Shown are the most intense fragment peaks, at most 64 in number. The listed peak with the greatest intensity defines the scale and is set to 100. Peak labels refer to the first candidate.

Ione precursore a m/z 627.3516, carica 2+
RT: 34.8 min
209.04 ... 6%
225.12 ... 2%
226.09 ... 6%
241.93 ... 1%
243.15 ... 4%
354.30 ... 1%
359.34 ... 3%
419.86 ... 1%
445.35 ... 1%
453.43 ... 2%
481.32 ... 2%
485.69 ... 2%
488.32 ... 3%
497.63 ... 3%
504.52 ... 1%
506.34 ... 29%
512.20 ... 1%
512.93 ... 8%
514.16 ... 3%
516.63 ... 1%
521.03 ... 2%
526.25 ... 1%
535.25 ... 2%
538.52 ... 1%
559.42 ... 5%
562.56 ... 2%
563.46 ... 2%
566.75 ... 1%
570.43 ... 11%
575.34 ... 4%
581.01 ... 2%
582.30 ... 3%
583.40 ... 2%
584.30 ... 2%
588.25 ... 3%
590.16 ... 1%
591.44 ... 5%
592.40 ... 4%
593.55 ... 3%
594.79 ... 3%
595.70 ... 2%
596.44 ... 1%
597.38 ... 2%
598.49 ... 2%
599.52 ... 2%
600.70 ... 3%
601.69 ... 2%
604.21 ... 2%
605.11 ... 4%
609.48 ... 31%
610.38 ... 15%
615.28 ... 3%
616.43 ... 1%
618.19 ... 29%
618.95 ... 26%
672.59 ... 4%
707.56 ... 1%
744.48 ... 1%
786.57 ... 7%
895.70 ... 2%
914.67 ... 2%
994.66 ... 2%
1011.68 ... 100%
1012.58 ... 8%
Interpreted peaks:
359.34	y3 +IAR
488.32	y4 +E
559.42	y5 +A
672.59	y6 +L
786.57	y7 +N
914.67	y8 +Q
1011.68	y9 +P
506.34	y9++
570.43	y10++ +K
243.15	b2 +NK
582.30	b5 +PQN
994.66	y9-NH3
225.12	b2-H2O
226.09	b2-NH3
618.19	p-H2O++
1012.58	y9 M+1
Candidate peptides: {"NKPQNLAEIAR": "99%"}
Modifications: none | Chemical formula: C53H92N18O17 | Matched intensity: 55% | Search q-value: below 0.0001 | Neutral mass: 1252.689 Da | Residues whose order the peaks leave open: I9-R11

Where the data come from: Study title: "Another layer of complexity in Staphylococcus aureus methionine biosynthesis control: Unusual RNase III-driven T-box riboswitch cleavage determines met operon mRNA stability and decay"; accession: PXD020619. The sample material stems from Staphylococcus aureus subsp. aureus str. Newman. The protease used was trypsin. Acquired with CID fragmentation. MS2 resolution: low (0.5 m/z tolerance).